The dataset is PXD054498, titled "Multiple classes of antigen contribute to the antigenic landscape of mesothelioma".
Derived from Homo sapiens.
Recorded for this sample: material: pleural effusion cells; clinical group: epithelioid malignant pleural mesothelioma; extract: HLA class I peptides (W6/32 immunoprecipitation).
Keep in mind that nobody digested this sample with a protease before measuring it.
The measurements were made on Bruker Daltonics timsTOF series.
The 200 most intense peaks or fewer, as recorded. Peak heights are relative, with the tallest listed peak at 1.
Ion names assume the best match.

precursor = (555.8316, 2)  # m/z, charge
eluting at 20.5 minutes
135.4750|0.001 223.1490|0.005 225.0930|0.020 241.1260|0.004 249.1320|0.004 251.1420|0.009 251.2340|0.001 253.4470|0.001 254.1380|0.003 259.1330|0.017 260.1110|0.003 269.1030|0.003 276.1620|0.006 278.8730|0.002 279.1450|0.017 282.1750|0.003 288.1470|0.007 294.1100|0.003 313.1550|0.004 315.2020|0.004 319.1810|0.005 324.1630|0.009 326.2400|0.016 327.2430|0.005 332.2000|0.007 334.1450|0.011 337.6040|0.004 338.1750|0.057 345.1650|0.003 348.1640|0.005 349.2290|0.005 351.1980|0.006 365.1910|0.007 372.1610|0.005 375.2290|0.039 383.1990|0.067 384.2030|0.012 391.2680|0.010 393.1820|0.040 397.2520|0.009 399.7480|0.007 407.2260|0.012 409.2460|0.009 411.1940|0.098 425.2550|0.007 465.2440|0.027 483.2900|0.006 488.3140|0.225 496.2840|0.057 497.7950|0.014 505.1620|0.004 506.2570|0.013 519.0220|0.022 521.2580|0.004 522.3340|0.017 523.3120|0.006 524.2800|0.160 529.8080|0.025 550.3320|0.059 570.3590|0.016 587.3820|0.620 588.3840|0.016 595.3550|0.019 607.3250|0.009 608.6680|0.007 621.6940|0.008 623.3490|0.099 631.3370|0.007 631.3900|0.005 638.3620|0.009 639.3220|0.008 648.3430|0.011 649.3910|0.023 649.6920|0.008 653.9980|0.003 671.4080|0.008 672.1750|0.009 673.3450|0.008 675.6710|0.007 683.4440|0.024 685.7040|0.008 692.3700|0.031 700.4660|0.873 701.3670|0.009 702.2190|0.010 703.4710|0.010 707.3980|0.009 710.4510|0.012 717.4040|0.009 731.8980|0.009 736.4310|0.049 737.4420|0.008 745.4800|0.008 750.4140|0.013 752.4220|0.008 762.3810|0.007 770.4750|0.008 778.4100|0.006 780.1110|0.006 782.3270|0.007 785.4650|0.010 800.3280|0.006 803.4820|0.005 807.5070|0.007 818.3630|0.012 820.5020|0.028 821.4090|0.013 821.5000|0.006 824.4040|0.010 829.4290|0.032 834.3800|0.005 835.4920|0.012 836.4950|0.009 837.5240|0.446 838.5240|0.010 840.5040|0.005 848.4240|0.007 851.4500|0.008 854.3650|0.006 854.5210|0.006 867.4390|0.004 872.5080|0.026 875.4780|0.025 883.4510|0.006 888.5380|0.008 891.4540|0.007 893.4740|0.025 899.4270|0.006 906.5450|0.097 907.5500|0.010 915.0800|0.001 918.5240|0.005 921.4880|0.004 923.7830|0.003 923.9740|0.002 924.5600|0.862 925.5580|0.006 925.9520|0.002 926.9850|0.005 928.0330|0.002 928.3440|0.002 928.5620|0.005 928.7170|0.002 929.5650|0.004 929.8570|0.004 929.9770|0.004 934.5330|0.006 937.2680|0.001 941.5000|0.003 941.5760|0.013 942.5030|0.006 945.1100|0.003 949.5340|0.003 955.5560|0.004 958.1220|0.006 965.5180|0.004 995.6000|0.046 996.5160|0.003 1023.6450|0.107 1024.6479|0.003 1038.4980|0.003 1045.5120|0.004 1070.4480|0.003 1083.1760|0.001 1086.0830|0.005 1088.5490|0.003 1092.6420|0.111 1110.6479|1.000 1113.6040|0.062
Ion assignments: 276.1620 y2+, 375.2290 y3+, 488.3140 y4+, 587.3820 y5+, 700.4660 y6+, 837.5240 y7+, 924.5600 y8+, 411.1940 b4+, 524.2800 b5+, 623.3490 b6+, 736.4310 b7+, 835.4920 b8+, 259.1330 y2-NH3+, 570.3590 y5-NH3+, 683.4440 y6-NH3+, 820.5020 y7-NH3+, 906.5450 y8-H2O+, 393.1820 b4-H2O+, 409.2460 b8-H2O++, 918.5240 b9-H2O+, 383.1990 a4+, 496.2840 a5+, 595.3550 a6+, 807.5070 a8+, 1110.6479 p+, 225.0930 internal SH, 324.1630 internal VSH, 326.2400 internal LVL, 338.1750 internal SHL, 327.2430 internal LVL iso1, 384.2030 a4+ iso1, 588.3840 y5+ iso1, 737.4420 b7+ iso1, 821.5000 y7-NH3+ iso1, 836.4950 b8+ iso1, 838.5240 y7+ iso1, 907.5500 y8-H2O+ iso1, 925.5580 y8+ iso1
Candidate: SVSHLVLVTR, 0.99
Mods: none; Molecular formula: C49H87N15O14; Monoisotopic mass: 1109.6557 Da; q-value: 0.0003; Protein's organism: Homo sapiens